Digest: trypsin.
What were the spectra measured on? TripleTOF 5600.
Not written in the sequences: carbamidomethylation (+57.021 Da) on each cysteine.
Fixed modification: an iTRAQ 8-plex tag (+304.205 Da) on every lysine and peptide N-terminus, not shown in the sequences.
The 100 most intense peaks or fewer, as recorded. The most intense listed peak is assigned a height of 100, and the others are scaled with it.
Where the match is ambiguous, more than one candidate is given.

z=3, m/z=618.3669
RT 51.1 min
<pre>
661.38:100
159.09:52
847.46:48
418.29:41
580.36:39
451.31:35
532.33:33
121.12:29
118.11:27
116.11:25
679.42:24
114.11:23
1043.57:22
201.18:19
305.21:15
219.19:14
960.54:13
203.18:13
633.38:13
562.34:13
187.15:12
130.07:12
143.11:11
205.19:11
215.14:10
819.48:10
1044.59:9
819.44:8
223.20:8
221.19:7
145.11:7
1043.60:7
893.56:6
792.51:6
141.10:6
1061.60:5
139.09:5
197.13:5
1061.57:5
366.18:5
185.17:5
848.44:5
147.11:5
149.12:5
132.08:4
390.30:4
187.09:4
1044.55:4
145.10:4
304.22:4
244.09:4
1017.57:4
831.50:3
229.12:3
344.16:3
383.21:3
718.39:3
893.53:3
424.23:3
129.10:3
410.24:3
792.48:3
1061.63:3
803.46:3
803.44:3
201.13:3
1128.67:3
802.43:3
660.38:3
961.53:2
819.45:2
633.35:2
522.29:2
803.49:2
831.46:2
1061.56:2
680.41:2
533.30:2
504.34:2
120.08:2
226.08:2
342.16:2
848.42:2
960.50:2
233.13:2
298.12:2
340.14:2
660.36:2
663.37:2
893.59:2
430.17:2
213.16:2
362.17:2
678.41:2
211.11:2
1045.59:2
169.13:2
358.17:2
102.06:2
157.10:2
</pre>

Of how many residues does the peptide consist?
It contains 10 residues.

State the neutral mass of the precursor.
Multiplying (m/z − 1.00728) by 3 gives a neutral mass of 1852.079 Da.

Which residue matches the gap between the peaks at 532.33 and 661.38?
The two peaks differ by 129.05; this matches glutamate (E), residue mass 129.04.

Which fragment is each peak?
114.11 reporter ion, 116.11 reporter ion, 118.11 reporter ion, 305.21 intact tag, 390.30 a(1), 418.29 b(1), 430.17 int(NEW), 451.31 y(1), 504.34 a(2), 532.33 b(2), 562.34 y(2)-H2O, 580.36 y(2), 633.38 a(3), 661.38 b(3), 679.42 y(3), 792.51 y(4), 847.46 b(4), 893.56 y(5), 960.54 b(5), 1043.57 b(6)-H2O, 1044.55 b(6)-NH3

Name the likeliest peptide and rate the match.
INEWLTLVEK, probability 0.99

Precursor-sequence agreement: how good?
Using the theoretical m/z of 618.3713, one obtains an error of -7.1 ppm.

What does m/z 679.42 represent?
The annotation at m/z 679.42 is y(3), which stands for the last 3 residues (VEK), charge 1+.

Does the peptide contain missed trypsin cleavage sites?
Missed sites: 0.